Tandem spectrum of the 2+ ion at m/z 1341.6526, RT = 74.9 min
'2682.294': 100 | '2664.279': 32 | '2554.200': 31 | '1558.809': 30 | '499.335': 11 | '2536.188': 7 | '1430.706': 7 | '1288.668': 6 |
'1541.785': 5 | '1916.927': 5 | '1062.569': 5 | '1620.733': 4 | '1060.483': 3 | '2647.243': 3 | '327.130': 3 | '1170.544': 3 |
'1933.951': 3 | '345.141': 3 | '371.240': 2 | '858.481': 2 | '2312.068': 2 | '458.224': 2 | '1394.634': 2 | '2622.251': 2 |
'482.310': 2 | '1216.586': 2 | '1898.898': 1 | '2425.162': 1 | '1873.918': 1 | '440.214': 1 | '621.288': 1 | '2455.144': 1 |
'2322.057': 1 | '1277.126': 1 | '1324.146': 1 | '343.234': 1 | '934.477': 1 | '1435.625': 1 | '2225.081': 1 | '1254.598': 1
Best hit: ESQLYQPYDNRPEGFPFDRPVK
Reliability: 0.99
Mods: none | Monoisotopic mass: 2681.2874 Da | Intensity explained: 68% | From protein: Hemocyanin C-terminal domain-containing protein (g.40488, A0A1B6G827) | Measured neutral mass: 2681.291 Da | Order not shown by the fragments: S2-Q3, P7-D9, N10-R11, P12-E13, G14-F15, P16-D18, P20-V21
Peak identities: 2682.294 [precursor]; 1558.809 [y13]; 499.335 [y4]; 2536.188 [b21]; 1288.668 [y11]; 1541.785 [y13-NH3]; 1916.927 [y16-NH3]; 1062.569 [y9]; 1620.733 [b13]; 327.130 [b3-H2O]; 1170.544 [b19^2+]; 1933.951 [y16]; 345.141 [b3]; 858.481 [y7]; 458.224 [b4]; 1394.634 [b11]; 482.310 [y4-NH3]; 440.214 [b4-H2O]; 621.288 [b5]; 2322.057 [b19-H2O]; 1277.126 [y21^2+]; 343.234 [y3]; 2225.081 [y18]

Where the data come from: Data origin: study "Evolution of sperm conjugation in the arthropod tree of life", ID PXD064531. Sample conditions: organism: Cuerna striata; material: spermatostyles (pooled from several males); extract: SDS-PAGE gel slice, in-gel tryptic digest; fraction: gel slice 2. The proteins had been digested by trypsin. The instrument was Orbitrap Fusion Lumos.